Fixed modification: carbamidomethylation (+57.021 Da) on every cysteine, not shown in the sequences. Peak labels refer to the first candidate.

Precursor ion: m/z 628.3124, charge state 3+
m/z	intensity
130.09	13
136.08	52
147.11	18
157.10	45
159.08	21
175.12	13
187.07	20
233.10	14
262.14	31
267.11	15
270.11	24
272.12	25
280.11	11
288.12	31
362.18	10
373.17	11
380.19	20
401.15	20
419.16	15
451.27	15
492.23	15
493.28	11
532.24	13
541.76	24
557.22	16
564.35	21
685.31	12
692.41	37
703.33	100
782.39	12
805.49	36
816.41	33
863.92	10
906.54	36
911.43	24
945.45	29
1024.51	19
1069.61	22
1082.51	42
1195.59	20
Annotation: 130.09 y1-NH3; 147.11 y1; 157.10 b2; 159.08 int(DA-CO); 187.07 int(DA); 233.10 int(TM); 262.14 y2; 267.11 int(HE); 270.11 int(DAT-H2O); 272.12 b3; 288.12 int(DAT); 362.18 int(LHE-H2O); 373.17 y3-H2O; 380.19 int(LHE); 419.16 int(DATM); 492.23 y4; 493.28 int(LLHE); 541.76 y9²⁺; 557.22 int(PNTED); 685.31 y6-H2O; 703.33 y6; 816.41 y7; 863.92 y15²⁺; 945.45 y8; 1082.51 y9; 1195.59 y10
Matches: {"GVDATMLLHELPNTEDK": "almost certain"}
Mods: none; Precursor mass error: +0.6 ppm; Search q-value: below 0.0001; Protein's organism: Cajanus cajan; Observed mass: 1881.915 Da; Stretches of unproven order: G1-V2, A4-L7, P12-N13, T14-E15

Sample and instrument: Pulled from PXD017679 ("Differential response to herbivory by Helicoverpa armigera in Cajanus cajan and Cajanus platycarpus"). Material from Cajanus cajan was analysed. The enzyme used for digestion was trypsin. For these measurements the instrument was Q Exactive HF.